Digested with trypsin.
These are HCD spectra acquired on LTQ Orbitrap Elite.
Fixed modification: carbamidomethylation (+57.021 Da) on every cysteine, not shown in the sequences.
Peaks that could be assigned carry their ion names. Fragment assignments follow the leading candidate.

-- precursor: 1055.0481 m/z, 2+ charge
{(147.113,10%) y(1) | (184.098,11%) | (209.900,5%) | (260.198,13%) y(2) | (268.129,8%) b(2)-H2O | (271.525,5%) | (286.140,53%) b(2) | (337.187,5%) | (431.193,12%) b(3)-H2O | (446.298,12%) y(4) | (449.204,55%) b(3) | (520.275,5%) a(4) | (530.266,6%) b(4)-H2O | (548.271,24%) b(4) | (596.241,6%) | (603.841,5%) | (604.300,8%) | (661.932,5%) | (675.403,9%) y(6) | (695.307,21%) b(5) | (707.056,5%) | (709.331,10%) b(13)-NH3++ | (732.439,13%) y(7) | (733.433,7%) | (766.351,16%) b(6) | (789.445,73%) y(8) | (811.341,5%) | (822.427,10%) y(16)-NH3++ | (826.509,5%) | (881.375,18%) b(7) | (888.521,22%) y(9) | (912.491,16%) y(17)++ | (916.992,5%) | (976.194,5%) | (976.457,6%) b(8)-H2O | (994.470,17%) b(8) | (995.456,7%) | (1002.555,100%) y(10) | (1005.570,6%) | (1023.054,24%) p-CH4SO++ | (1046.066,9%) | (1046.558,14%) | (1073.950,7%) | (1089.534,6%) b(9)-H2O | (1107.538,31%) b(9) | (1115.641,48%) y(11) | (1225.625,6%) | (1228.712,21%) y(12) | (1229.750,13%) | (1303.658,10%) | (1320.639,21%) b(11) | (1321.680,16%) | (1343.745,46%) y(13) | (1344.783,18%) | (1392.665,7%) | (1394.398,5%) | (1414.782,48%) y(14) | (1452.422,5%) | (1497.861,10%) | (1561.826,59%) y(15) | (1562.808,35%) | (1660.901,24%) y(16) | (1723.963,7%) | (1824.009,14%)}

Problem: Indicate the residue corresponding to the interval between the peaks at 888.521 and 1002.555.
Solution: gap=114.034; residue=asparagine (N); residue mass=114.043

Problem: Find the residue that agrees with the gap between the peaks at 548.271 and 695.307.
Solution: A gap of 147.036 fits methionine (M) with oxidation, residue mass 147.035.

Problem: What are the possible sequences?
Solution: GK[Succinyl]YVM[Oxidation]ADLINVGGTQSVIK (90%)

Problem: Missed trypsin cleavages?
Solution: None.